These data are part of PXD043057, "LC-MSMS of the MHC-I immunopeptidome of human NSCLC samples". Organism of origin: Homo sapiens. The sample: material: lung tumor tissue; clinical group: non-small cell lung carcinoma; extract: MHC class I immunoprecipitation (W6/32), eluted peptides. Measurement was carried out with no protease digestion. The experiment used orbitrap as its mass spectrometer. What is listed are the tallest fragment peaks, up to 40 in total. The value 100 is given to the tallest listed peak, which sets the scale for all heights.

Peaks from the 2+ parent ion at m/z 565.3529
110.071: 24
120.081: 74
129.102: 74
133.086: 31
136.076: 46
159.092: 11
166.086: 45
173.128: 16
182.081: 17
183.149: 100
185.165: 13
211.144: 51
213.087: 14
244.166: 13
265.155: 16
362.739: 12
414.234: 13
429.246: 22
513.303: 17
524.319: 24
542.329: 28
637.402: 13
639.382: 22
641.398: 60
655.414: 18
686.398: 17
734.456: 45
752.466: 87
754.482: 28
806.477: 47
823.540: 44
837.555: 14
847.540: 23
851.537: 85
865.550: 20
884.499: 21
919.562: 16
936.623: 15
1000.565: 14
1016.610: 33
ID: LPIKDGKLVF
Probability correct: 99%
Close rivals: none in contention
Theoretical neutral mass: 1128.6907 Da
Bonds covered: 6 of 9
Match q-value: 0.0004
Protein's organism: Homo sapiens
Observed mass: 1128.691 Da
Explained peaks: 120.081 = immonium F; 166.086 = y1; 183.149 = a2; 211.144 = b2; 265.155 = y2; 414.234 = int IKDG; 429.246 = int KDGK; 639.382 = int PIKDGK; 734.456 = b7-H2O; 752.466 = b7; 806.477 = y7; 837.555 = a8; 847.540 = b8-H2O; 865.550 = b8; 919.562 = y8; 1016.610 = y9